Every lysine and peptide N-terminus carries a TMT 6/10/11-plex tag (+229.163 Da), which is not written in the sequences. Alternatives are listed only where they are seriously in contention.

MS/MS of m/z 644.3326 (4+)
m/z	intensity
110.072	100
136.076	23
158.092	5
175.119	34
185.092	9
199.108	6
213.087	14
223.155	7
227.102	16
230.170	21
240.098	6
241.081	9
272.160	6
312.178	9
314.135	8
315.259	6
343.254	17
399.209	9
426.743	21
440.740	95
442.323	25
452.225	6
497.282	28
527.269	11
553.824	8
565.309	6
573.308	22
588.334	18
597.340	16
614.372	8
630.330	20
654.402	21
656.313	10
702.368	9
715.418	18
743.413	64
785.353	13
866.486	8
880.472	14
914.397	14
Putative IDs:
1. VEDGLHIISPELQEEEQSHR (near certain, 99%)
Modified residues: only the fixed ones
Elemental formula: C107[13C]4H177N30[15N]O39
Monoisotopic mass: 2573.2924 Da
Precursor mass error: +3.4 ppm
Explained intensity: 75%
Cleavages seen: 14 of 19
Stretches of unproven order: V1-D3, P10-Q13
Fragment ions: H immonium 110.072 | y1-NH3 158.092 | y1 175.119 | int(SP) 185.092 | int(PE-CO) 199.108 | int(PE) 227.102 | intact tag 230.170 | y2 312.178 | int(SPE) 314.135 | y3 399.209 | b6^2 440.740 | b7^2 497.282 | y4 527.269 | b8^2 553.824 | b3 573.308 | b9-H2O^2 588.334 | b9^2 597.340 | b4 630.330 | y5 656.313 | a5 715.418 | b5 743.413 | y6 785.353 | b6 880.472 | y7 914.397

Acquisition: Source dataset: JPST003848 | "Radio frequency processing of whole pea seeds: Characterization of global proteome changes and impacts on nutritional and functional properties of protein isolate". Species of origin: Lathyrus oleraceus subsp. oleraceus. Sample details: material: seed protein isolate. Proteins were subjected to digestion with trypsin. Instrument and fragmentation method: Q Exactive, HCD.